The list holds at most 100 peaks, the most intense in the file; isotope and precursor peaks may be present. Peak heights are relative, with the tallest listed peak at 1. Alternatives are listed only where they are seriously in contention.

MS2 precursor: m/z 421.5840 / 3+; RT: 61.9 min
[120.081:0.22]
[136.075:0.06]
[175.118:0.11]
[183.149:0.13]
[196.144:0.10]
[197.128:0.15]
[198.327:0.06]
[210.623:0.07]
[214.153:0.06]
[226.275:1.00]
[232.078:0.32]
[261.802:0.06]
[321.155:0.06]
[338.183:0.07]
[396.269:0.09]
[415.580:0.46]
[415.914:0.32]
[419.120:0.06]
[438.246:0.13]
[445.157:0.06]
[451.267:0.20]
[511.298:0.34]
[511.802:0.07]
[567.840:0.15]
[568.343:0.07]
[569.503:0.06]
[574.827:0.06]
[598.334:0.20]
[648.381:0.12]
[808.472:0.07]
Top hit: QLGRPIFIYR
P(correct): 0.99
Alternatives: none close
Molecular formula: C60H95N17O13
Calculated monoisotopic mass: 1261.7295 Da
Error: +0.5 ppm
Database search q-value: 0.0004
Organism: Chlamydomonas reinhardtii
Neutral mass: 1261.730 Da
Order taken from the database: G3-R4, P5-I6
Ions assigned: 175.118 y1; 338.183 y2; 451.267 y3; 598.334 y4; 808.472 y6; 511.298 y8 2+; 567.840 y9 2+; 321.155 y2-NH3; 438.246 b4-NH3; 648.381 b6-NH3; 214.153 a2; 415.580 precursor-H2O 3+; 120.081 immonium F; 136.075 immonium Y; 415.914 precursor-H2O 3+ 13C; 511.802 y8 2+ 13C; 568.343 y9 2+ 13C

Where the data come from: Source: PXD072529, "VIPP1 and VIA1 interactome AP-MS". The study covers Synechocystis sp. PCC 6803 and Chlamydomonas reinhardtii. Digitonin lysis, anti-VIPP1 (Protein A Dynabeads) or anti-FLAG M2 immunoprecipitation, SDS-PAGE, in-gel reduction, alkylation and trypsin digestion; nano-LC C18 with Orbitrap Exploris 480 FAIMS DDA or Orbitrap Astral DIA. Recorded for this sample: extract: co-immunoprecipitation eluate, in-gel trypsin digest. enzyme=trypsin. Fragmentation: HCD.